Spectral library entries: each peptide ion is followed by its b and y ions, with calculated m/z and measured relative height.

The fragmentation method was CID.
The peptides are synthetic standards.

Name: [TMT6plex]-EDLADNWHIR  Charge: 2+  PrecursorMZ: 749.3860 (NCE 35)
288.203(2) "y2"
359.213(9) "b1"
425.262(5) "y3"
474.240(50) "b2"
587.324(11) "b3"
605.788(18) "b8^2+"
611.341(5) "y4"
658.361(8) "b4"
662.330(8) "b9^2+"
725.384(100) "y5"
773.388(92) "b5"
840.411(7) "y6"
887.431(9) "b6"
911.448(11) "y7"
1024.532(44) "y8"
1073.510(12) "b7"
1139.559(11) "y9"
1210.569(10) "b8"
1323.653(11) "b9"

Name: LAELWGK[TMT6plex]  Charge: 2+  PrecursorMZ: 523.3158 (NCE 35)
185.128(4) "b2"
314.171(15) "b3"
366.734(2) "y4^2+"
376.276(17) "y1"
427.255(28) "b4"
431.255(9) "y5^2+"
433.297(100) "y2"
466.774(2) "y6^2+"
613.334(46) "b5"
619.377(61) "y3"
670.356(7) "b6"
732.461(10) "y4"
861.503(1) "y5"

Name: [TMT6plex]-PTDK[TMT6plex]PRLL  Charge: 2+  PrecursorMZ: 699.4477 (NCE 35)
401.287(9) "y3"
428.271(34) "b2"
450.781(2) "b4^2+"
485.816(1) "y6^2+"
498.340(12) "y4"
499.308(6) "b5^2+"
543.298(100) "b3"
577.358(18) "b6^2+"
633.900(32) "b7^2+"
855.598(100) "y5"
900.555(7) "b4"
970.625(5) "y6"
997.608(7) "b5"
1071.672(2) "y7"

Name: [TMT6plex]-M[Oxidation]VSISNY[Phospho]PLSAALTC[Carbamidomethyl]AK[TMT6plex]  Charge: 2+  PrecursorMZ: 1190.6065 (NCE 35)
376.276(34) "y1"
377.206(20) "b1"
447.313(16) "y2"
476.274(21) "b2"
563.306(13) "b3"
607.344(26) "y3"
630.863(6) "y10^2+"
676.390(28) "b4"
708.391(43) "y4"
752.378(2) "y11^2+"
763.422(10) "b5"
809.399(2) "y12^2+"
821.475(35) "y5"
852.915(2) "y13^2+"
877.465(16) "b6"
892.512(39) "y6"
963.549(30) "y7"
1050.582(28) "y8"
1120.495(68) "b7"
1163.666(24) "y9"
1217.547(4) "b8"
1260.718(100) "y10"
1330.632(12) "b9"
1417.664(2) "b10"
1488.701(10) "b11"
1503.748(18) "y11"
1559.738(11) "b12"
1617.791(24) "y12"
1672.822(16) "b13"
1704.823(72) "y13"
1817.907(10) "y14"
1904.939(20) "y15"
1933.900(2) "b15"

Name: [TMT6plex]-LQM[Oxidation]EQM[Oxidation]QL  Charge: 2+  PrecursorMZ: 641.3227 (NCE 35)
260.160(21) "y2"
343.254(10) "b1"
407.196(36) "y3"
471.313(28) "b2"
535.254(14) "y4"
618.348(47) "b3"
664.297(5) "y5"
747.391(33) "b4"
811.332(14) "y6"
875.449(100) "b5"
939.391(10) "y7"
1022.485(79) "b6"
1150.543(2) "b7"

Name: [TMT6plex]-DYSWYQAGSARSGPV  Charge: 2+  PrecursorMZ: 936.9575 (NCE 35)
345.197(60) "b1"
508.260(35) "b2"
515.294(8) "y5"
586.331(15) "y6"
595.292(62) "b3"
673.363(15) "y7"
730.384(60) "y8"
757.865(77) "b11^2+"
764.863(2) "y14^2+"
781.372(65) "b4"
801.421(92) "y9"
829.892(40) "b13^2+"
878.418(38) "b14^2+"
929.480(4) "y10"
944.435(33) "b5"
1072.494(77) "b6"
1092.543(100) "y11"
1143.531(46) "b7"
1200.552(21) "b8"
1278.623(52) "y12"
1287.584(15) "b9"
1358.621(10) "b10"
1365.655(54) "y13"
1514.723(2) "b11"
1528.718(69) "y14"
1658.776(2) "b13"

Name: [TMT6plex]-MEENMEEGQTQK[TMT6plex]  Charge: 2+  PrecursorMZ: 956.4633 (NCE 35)
361.211(17) "b1"
376.276(34) "y1"
490.253(40) "b2"
504.334(22) "y2"
605.382(39) "y3"
619.296(45) "b3"
733.339(56) "b4"
790.462(100) "y5"
864.379(39) "b5"
993.422(64) "b6"
1048.547(40) "y7"
1122.464(79) "b7"
1179.486(48) "b8"
1293.631(46) "y9"
1307.545(35) "b9"
1408.592(14) "b10"
1422.673(30) "y10"
1536.651(25) "b11"
1551.716(27) "y11"

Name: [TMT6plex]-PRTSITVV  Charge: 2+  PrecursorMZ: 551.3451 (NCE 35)
217.155(4) "y2"
336.206(3) "b4^2+"
392.748(5) "b5^2+"
443.271(63) "b6^2+"
483.324(22) "b2"
492.806(100) "b7^2+"
518.318(1) "y5"
671.404(2) "b4"
784.488(10) "b5"
885.536(25) "b6"
984.604(6) "b7"

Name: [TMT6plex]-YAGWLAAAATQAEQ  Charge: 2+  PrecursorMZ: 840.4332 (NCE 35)
276.119(7) "y2"
347.156(16) "y3"
393.234(7) "b1"
464.271(9) "b2"
475.215(11) "y4"
521.292(4) "b3"
576.262(40) "y5"
647.299(64) "y6"
707.371(31) "b4"
718.337(84) "y7"
789.374(60) "y8"
820.456(100) "b5"
860.411(22) "y9"
891.493(47) "b6"
962.530(73) "b7"
973.495(27) "y10"
1033.567(91) "b8"
1104.604(84) "b9"
1159.574(4) "y11"
1205.652(31) "b10"
1216.596(4) "y12"
1287.633(4) "y13"
1333.710(29) "b11"
1404.747(22) "b12"
1533.790(16) "b13"

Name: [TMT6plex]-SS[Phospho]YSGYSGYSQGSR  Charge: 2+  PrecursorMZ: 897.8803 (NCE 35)
317.202(11) "b1"
319.172(5) "y3"
421.194(1) "y8^2+"
447.231(7) "y4"
484.201(15) "b2"
502.725(2) "y9^2+"
531.236(5) "y10^2+"
534.263(22) "y5"
574.752(1) "y11^2+"
647.264(7) "b3"
656.284(6) "y12^2+"
697.326(11) "y6"
734.296(10) "b4"
739.783(3) "y13^2+"
754.348(38) "y7"
791.317(10) "b5"
841.380(85) "y8"
954.381(21) "b6"
1004.443(22) "y9"
1041.413(4) "b7"
1061.465(53) "y10"
1098.434(5) "b8"
1148.497(60) "y11"
1261.498(16) "b9"
1311.560(100) "y12"
1348.530(2) "b10"
1476.588(4) "b11"
1478.558(4) "y13"
1533.610(1) "b12"
1620.642(4) "b13"

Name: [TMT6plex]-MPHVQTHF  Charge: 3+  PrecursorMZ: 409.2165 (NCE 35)
166.086(33) "y1"
266.629(1) "y4^2+"
298.165(63) "b3^2+"
303.145(10) "y2"
316.164(21) "y5^2+"
347.699(16) "b4^2+"
361.211(25) "b1"
384.693(3) "y6^2+"
404.193(20) "y3"
411.728(3) "b5^2+"
433.219(6) "y7^2+"
458.263(19) "b2"
462.252(18) "b6^2+"
530.782(100) "b7^2+"
532.251(52) "y4"
595.322(31) "b3"
631.320(40) "y5"
694.391(4) "b4"
822.449(4) "b5"
923.497(4) "b6"

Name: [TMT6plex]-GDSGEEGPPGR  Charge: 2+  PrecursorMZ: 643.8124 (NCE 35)
287.192(4) "b1"
329.193(3) "y3"
402.219(58) "b2"
426.246(11) "y4"
483.267(100) "y5"
489.251(6) "b3"
500.720(1) "y10^2+"
546.272(10) "b4"
612.310(82) "y6"
675.315(60) "b5"
741.353(1) "y7"
798.374(6) "y8"
804.357(92) "b6"
861.379(33) "b7"
885.406(63) "y9"
958.432(9) "b8"
1000.433(4) "y10"
1055.484(2) "b9"
1112.506(12) "b10"

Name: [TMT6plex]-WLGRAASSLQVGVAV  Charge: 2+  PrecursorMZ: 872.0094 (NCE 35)
345.213(3) "y4"
416.250(4) "b1"
444.282(1) "y5"
486.285(3) "b7^2+"
529.334(5) "b2"
572.340(4) "y6"
586.355(4) "b3"
650.372(30) "b10^2+"
685.424(6) "y7"
699.906(27) "b11^2+"
728.417(65) "b12^2+"
742.456(8) "b4"
772.456(4) "y8"
777.951(100) "b13^2+"
813.493(59) "b5"
859.488(1) "y9"
884.530(3) "b6"
971.562(4) "b7"
1058.594(3) "b8"
1157.664(1) "y12"
1171.678(5) "b9"
1214.685(4) "y13"
1299.737(10) "b10"
1327.769(4) "y14"
1398.806(4) "b11"
1455.827(3) "b12"